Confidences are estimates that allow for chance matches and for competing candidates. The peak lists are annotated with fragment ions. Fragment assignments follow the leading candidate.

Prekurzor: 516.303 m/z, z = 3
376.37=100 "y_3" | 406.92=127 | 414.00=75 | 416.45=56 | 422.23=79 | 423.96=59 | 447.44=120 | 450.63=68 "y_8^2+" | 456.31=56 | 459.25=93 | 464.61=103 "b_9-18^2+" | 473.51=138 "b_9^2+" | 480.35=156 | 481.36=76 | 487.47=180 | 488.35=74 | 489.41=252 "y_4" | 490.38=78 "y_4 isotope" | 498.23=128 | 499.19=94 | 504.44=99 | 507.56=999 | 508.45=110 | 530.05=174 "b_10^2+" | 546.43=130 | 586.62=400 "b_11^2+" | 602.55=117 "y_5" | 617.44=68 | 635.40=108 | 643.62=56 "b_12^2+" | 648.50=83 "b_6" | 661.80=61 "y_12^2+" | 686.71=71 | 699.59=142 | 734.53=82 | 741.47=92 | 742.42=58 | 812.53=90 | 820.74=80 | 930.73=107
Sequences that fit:
- KPPPDLPSLLLNSR: 98%
Elemental formula: C70H119N19O20; Share of listed intensity explained: 31%; Bond coverage: 6 of 13; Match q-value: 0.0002; Stretches of unproven order: K1-P2, P3-L6, P7-L9, S13-R14

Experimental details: Sample source (organism): Selaginella moellendorffii. Recorded for this sample: run type: fraction series; material: green tissue; extract: native protein extract, size exclusion chromatography; fraction: SEC fraction 06. The digesting enzyme was trypsin. Source instrument: Orbitrap Fusion Lumos. Fragments were measured at unit resolution, so match them within 0.5 m/z.